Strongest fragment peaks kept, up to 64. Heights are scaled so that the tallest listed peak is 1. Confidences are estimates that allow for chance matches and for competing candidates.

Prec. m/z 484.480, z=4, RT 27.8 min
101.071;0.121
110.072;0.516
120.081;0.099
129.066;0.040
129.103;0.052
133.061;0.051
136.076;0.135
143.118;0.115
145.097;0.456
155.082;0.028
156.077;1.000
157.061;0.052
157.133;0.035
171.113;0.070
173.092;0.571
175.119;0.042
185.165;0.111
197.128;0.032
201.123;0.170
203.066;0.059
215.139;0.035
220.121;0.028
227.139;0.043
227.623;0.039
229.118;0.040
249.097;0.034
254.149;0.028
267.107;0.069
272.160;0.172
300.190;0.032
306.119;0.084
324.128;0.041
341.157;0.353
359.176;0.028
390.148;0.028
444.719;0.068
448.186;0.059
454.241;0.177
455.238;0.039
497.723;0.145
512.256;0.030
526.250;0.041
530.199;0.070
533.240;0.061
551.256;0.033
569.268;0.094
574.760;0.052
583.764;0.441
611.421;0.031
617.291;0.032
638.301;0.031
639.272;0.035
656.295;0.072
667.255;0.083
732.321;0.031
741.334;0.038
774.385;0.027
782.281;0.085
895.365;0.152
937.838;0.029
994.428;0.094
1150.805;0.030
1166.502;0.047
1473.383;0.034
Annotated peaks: 156.077 is y_1, 341.157 is y_3, 454.241 is y_4, 227.623 is y_4++, 569.268 is y_5, 656.295 is y_6, 173.092 is b_2, 272.160 is b_3, 774.385 is b_7, 444.719 is b_8++, 526.250 is b_9++, 583.764 is b_10++, 741.334 is b_13++, 551.256 is b_15+++, 267.107 is y_2-NH3, 324.128 is y_3-NH3, 639.272 is y_6-NH3, 155.082 is b_2-H2O, 254.149 is b_3-H2O, 574.760 is b_10-H2O++, 732.321 is b_13-H2O++, 145.097 is a_2, 143.118 is int. AV-CO, 171.113 is int. AV, 201.123 is int. IS, 203.066 is int. SD, 229.118 is int. ID, 390.148 is int. DHH, 530.199 is int. HNYD, 101.071 is imm(Q), 110.072 is imm(H), 136.076 is imm(Y)
Best hit: TAVIDHHNYDISDLGQH
Probability correct: 99%
Elemental formula: C83H123N25O29
Protein: Dolichyl-diphosphooligosaccharide--protein glycosyltransferase 48 kDa subunit (DDOST, P39656)
Protein's organism: Homo sapiens
Neutral mass: 1933.891 Da
Cleavage: one end was not made by the enzyme
Order not shown by the fragments: T1-A2, I4-H7

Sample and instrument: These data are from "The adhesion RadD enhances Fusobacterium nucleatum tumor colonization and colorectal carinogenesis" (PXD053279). Taxonomy: Homo sapiens. The sample: strain: HCT116 (prey membrane proteins); material: streptavidin pull-down eluate; genotype: wild type F. nucleatum bait; treatment: bait: biotinylated F. nucleatum membrane proteins. The enzyme used for digestion was trypsin. The instrument was Q Exactive HF, and the fragmentation method was HCD.